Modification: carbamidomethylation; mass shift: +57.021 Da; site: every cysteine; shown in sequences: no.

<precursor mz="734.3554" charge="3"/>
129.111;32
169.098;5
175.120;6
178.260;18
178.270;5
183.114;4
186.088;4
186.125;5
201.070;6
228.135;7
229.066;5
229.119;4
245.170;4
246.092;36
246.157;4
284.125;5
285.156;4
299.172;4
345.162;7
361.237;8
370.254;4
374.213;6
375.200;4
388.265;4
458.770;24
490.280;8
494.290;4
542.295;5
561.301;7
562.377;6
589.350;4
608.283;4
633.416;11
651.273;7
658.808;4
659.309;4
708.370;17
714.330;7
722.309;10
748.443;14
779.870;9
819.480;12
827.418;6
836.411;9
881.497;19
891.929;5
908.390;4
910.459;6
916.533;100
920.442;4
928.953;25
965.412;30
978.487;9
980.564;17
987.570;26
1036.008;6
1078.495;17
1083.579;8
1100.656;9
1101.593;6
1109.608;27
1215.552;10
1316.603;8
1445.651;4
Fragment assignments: 175.12 -> y1, 229.07 -> b2-NH3, 246.09 -> b2, 285.16 -> int VGQ, 299.17 -> int GQI, 345.16 -> b3, 608.28 -> y11²⁺, 651.27 -> y6, 658.81 -> y12²⁺, 659.31 -> y12²⁺ iso1, 722.31 -> y7, 779.87 -> y14²⁺, 836.41 -> y15²⁺, 891.93 -> y16-NH3²⁺, 908.39 -> y8, 920.44 -> y17-NH3²⁺, 928.95 -> y17²⁺, 965.41 -> y9, 978.49 -> y18²⁺, 1078.50 -> y10, 1215.55 -> y11, 1316.60 -> y12, 1445.65 -> y13
Assignment: MNVGQILETHLGWACAGMGR
Estimated confidence: firm
PTMs: only the fixed ones; Molecular formula: C93H149N29O27S3; Monoisotopic mass: 2200.0340 Da; Explained intensity: 32%; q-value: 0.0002; Taxon: Rhizobium etli; Order not fixed by the main ion series: M1-N2, G4-Q5, C15-G19

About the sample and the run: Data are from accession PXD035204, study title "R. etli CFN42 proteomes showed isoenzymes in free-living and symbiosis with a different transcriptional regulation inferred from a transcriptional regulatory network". The analysed material came from Rhizobium etli CFN 42. Recorded for this sample: strain: CFN42; material: bacteroids from root nodules; setting: symbiosis with Phaseolus vulgaris; time: 18 days post-inoculation. Enzymatic digestion was performed using trypsin. Spectra were recorded on LTQ using HCD fragmentation.